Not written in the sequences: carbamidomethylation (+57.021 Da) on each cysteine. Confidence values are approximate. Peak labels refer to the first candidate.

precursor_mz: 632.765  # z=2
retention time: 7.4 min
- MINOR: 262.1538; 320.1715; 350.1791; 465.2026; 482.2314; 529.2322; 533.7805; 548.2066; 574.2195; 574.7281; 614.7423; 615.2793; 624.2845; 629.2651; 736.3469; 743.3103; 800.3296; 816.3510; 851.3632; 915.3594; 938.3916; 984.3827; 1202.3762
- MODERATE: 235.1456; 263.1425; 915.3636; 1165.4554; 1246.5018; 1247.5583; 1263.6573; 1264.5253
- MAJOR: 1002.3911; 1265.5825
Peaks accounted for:
262.1538 → y2
482.2314 → y4
629.2651 → y5
743.3103 → y6
800.3296 → y7
915.3636 → y8
1002.3911 → y9
1165.4554 → y10
263.1425 → b2
465.2026 → b4
851.3632 → y8-CH4SO
938.3916 → y9-CH4SO
984.3827 → y9-H2O
574.2195 → y10-H2O 2+
574.7281 → y10-NH3 2+
235.1456 → a2
1264.5253 → prec
Sequence: VYSN[Deamidated]GNM[Oxidation]YGSR (confident)
Mods: deamidation on N4 and oxidation on M7; Formula: C52H77N15O20S; Share of listed intensity explained: 43%; Bond coverage: 8 of 10; Protein: Organic solvent tolerance-like N-terminal domain-containing protein (Amuc_0678, B2UPY0); Location: 284-294; Protein's organism: Akkermansia muciniphila; Order taken from the database: Y8-G9, S10-R11

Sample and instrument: Sampled organism(s): Akkermansia muciniphila ATCC BAA-835. Cell pellets lysed in 8 M urea, reduced, FASP alkylation and trypsin digestion, C18 ZipTip desalting; nanoElute C18 (25 cm Aurora) separation on a timsTOF Pro in positive DDA-PASEF mode; spectral counting (NSAF) quantification. Conditions of this sample: strain: ATCC BAA-835; treatment: monoculture; medium: BHI base medium; material: cell pellet; time: 24 h. Protease used: trypsin. Spectra from timsTOF Pro.